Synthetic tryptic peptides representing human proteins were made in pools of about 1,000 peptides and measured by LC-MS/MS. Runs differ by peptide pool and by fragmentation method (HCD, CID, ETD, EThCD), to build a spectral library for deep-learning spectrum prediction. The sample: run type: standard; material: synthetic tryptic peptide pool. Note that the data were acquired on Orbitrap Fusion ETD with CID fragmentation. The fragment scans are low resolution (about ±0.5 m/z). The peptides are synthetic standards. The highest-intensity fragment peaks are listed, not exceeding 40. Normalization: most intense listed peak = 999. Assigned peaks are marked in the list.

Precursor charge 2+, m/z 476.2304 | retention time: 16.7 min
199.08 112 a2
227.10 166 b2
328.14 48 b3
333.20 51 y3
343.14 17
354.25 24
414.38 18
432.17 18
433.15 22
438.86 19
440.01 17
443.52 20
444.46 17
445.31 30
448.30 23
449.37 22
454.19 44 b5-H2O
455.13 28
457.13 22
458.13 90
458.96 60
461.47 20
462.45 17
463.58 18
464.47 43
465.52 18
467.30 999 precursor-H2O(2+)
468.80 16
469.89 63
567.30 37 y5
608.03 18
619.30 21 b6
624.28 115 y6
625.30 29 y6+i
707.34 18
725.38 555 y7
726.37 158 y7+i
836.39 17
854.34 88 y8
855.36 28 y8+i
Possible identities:
1) PETGSFGTR | 99%
PTMs: none
Chemical formula: C40H62N12O15
Calculated mass: 950.4458 Da
Intensity explained: 78%
Bond coverage: 5 of 8
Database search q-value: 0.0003
Precursor neutral mass: 950.446 Da
Specificity: one end was not made by the enzyme
Residues the ladder does not order: S5-F6, G7-R9